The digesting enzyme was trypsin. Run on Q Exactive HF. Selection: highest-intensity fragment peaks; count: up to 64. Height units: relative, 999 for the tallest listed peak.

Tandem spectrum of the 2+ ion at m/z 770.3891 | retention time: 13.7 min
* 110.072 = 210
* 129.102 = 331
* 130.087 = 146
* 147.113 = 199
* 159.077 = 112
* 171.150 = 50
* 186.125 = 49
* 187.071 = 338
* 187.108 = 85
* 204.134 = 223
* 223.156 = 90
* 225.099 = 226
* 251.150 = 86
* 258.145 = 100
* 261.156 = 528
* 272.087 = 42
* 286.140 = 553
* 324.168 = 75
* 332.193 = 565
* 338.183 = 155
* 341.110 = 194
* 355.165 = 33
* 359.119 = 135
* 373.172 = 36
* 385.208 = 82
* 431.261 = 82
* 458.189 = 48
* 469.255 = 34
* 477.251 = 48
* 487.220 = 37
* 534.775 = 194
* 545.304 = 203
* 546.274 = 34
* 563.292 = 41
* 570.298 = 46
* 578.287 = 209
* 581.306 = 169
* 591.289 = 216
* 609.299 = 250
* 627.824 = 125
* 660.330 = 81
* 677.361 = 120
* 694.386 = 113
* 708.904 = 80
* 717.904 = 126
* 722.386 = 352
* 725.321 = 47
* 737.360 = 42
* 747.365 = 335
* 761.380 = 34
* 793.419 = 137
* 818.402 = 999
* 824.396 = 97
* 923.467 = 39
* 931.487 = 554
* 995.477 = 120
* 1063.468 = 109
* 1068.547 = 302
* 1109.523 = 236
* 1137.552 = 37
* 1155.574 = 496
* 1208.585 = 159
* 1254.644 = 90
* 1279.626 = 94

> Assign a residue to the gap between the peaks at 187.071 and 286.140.
Observed difference: 99.069. Matching residue: valine (V). Residue mass: 99.068.

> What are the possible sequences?
GEVVSHIASDNVAGGK, very strong

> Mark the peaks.
110.072,immonium H
129.102,y1-H2O
130.087,y1-NH3
147.113,y1
159.077,a2
186.125,y2-H2O
187.071,b2
187.108,y2-NH3
204.134,y2
223.156,int. HI-CO
225.099,int. SH
251.150,int. HI
258.145,a3
261.156,y3
286.140,b3
324.168,int. VSH
332.193,y4
338.183,int. SHI
385.208,b4
431.261,y5
534.775,y11^2
545.304,y6
578.287,y12^2
581.306,a6
591.289,b6-H2O
609.299,b6
627.824,y13^2
660.330,y7
677.361,y14^2
694.386,a7
722.386,b7
747.365,y8
761.380,precursor-H2O^2
793.419,b8
818.402,y9
931.487,y10
995.477,b10
1068.547,y11
1109.523,b11
1155.574,y12
1208.585,b12
1254.644,y13
1279.626,b13

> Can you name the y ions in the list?
y1, y2, y3, y4, y5, y6, y7, y8, y9, y10, y11, y12, y13 and y14.

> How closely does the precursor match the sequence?
Using the theoretical m/z of 770.3917, one obtains an error of -3.4 ppm.

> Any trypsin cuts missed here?
Zero.